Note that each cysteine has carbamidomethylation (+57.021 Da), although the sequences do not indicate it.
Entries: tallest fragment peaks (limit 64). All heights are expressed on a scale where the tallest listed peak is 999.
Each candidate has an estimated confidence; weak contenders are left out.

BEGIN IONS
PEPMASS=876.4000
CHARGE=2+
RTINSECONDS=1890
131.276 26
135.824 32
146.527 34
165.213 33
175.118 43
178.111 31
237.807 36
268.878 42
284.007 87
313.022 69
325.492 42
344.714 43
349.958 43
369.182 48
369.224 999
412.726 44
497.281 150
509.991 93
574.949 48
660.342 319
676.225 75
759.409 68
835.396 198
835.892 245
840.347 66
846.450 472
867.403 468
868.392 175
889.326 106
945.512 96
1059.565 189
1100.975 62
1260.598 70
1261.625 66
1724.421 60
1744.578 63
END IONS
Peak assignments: 175.12 [y1 +R] | 369.22 [y3 +PP] | 497.28 [y4 +Q] | 660.34 [y5 +Y] | 759.41 [y6 +V] | 846.45 [y7 +S] | 945.51 [y8 +V] | 1059.57 [y9 +N] | 676.23 [b6-NH3] | 889.33 [b8-NH3] | 867.40 [p-H2O++]
Match: QESM(ox)NSNVSVYQPPR
Assignment confidence: 0.99
Modified residues: oxidation on M4
Chemical formula: C72H114N22O27S
Calculated monoisotopic mass: 1750.7944 Da
Protein match: Intercellular adhesion molecule 2 (ICAM2, P13598)
Protein positions: 99-113
Protein's organism: Homo sapiens
Observed mass: 1750.785 Da

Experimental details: The sample material stems from Homo sapiens. Peptides were generated by digestion with trypsin. Frag. method: HCD.